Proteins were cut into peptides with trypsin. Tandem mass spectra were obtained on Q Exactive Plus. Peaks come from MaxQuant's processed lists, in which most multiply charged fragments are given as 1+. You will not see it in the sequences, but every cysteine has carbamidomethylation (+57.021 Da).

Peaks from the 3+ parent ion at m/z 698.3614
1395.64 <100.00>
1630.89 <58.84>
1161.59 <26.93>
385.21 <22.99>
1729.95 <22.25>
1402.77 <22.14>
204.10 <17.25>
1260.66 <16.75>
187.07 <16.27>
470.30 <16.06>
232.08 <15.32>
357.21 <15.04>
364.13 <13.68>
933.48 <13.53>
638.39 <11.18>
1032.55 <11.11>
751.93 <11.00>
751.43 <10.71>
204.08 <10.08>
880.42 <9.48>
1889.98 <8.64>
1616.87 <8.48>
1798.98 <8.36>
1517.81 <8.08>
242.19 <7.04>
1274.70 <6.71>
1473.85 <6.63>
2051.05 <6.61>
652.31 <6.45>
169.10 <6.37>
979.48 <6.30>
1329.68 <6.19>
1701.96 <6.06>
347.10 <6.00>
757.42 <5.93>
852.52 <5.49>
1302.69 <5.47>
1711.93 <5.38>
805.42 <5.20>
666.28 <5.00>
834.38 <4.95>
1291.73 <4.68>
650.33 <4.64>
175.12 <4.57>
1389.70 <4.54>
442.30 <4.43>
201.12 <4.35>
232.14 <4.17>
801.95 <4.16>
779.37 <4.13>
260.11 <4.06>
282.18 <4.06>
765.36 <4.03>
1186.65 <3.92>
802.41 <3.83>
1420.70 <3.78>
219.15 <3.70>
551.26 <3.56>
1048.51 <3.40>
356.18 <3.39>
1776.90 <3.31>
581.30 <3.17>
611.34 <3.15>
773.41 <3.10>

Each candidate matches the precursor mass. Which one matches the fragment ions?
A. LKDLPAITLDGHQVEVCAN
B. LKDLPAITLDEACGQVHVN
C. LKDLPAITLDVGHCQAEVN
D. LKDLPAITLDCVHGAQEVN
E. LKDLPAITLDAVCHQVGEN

Answer: A

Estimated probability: 0.99
Marked peaks: [(204.10, "y2"), (364.13, "y3"), (242.19, "b2"), (357.21, "b3"), (470.30, "b4"), (638.39, "b6"), (852.52, "b8"), (1402.77, "b13"), (751.43, "b14++"), (1630.89, "b15"), (1729.95, "b16"), (1889.98, "b17"), (187.07, "y2-NH3"), (347.10, "y3-NH3"), (1711.93, "b16-H2O"), (442.30, "a4"), (1701.96, "a16"), (282.18, "internal-LPA"), (611.34, "internal-PAITLD")]